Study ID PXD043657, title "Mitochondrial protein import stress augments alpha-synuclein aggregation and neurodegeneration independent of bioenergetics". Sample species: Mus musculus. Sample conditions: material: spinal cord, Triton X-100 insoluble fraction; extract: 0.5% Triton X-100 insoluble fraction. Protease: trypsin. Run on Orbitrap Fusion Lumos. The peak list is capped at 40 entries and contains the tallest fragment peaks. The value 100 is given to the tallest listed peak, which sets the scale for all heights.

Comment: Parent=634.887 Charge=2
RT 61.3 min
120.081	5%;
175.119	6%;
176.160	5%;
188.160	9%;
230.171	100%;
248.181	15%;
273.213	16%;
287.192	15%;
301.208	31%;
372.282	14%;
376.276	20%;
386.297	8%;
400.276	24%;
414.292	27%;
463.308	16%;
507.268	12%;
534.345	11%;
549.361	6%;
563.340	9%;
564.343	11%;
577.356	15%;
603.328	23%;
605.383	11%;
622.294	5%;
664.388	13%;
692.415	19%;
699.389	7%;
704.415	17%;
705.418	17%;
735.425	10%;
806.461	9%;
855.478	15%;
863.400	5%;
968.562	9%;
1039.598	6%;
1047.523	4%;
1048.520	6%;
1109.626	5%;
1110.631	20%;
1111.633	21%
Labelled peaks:
y1 +K(tmt)	376.28
y2 +S	463.31
y3 +A	534.35
y4 +A	605.38
y5 +S	692.42
y6 +Y	855.48
y7 +L	968.56
b1 +(tmt)-A	301.21
b2 +L	414.29
b3 +Y	577.36
b4 +S	664.39
b5 +A	735.43
b6 +A	806.46
a1	273.21
a2	386.30
a3	549.36
tag ion	230.17
Candidate peptides: {"(tmt)-ALYSAASK(tmt)": "99%"}
Modified residues: a TMT 6/10/11-plex tag on the N-terminus and a TMT 6/10/11-plex tag on K8
Chemical formula: C52[13C]8H99N11[15N]2O16
Calculated mass: 1267.7542 Da
Matched intensity: 56%
Source protein: ATP synthase peripheral stalk subunit OSCP, mitochondrial (Atp5po, Q9DB20)
Observed mass: 1267.759 Da
Cleavage: one end was not made by the enzyme
Order not fixed by the main ion series: none